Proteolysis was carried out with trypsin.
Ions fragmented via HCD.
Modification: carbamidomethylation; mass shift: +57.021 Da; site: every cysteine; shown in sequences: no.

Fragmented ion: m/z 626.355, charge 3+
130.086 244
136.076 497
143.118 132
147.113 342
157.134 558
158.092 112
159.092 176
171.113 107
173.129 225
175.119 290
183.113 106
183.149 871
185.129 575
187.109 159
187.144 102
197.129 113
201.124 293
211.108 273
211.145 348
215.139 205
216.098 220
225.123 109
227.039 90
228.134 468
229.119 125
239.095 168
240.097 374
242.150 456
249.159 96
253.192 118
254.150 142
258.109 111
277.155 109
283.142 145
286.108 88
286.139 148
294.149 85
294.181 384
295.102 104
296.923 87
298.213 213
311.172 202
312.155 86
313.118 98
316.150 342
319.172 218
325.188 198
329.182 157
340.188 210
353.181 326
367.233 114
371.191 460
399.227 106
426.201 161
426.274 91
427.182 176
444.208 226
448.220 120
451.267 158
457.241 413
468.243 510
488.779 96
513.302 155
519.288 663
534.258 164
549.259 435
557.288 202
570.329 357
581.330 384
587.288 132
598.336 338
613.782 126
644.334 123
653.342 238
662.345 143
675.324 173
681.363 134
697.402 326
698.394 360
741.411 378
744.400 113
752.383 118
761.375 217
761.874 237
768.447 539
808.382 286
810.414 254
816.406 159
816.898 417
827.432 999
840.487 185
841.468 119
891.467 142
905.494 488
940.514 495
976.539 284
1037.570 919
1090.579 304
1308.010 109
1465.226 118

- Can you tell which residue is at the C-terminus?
  K, lysine.

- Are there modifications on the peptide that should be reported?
  No.

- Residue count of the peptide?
  Number of residues: 16.

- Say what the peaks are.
  y1 +K (147.113); y2 +F (294.181); y3 +Y (457.241); y4 +L (570.329); y5 +Q (698.394); y6 +E (827.432); y7 +I (940.514); y8 +P (1037.570); y8++ (519.288); b2 +AL (185.129); b3 +L (298.213); b4 +Q (426.274); b5 +S (513.302); b7 +LD (741.411); b8 +V (840.487); y1-NH3 (130.086); y2-NH3 (277.155); y5-NH3 (681.363); a2 (157.134); int. LQS-H2O (311.172); int. DVP (312.155); int. SLD (316.150); int. LQS (329.182); int. PIE (340.188); int. IEQ-H2O (353.181); int. IEQ (371.191); int. QSLD (444.208); int. PIEQ (468.243); int. EQLY (534.258); int. PIEQL (581.330); Imm-Y (136.076)

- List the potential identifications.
  ALLQSLDVPIEQLYFK
Est. probability: 0.99
Probably mixed in: VQQTDSQNAHAVFYLR/3 at m/z 626.32, with y1 (175.119); b2 (228.134); y3 (451.267); y4 (598.336); y5 (697.402); y6 (768.447); y8 (976.539); y9 (1090.579)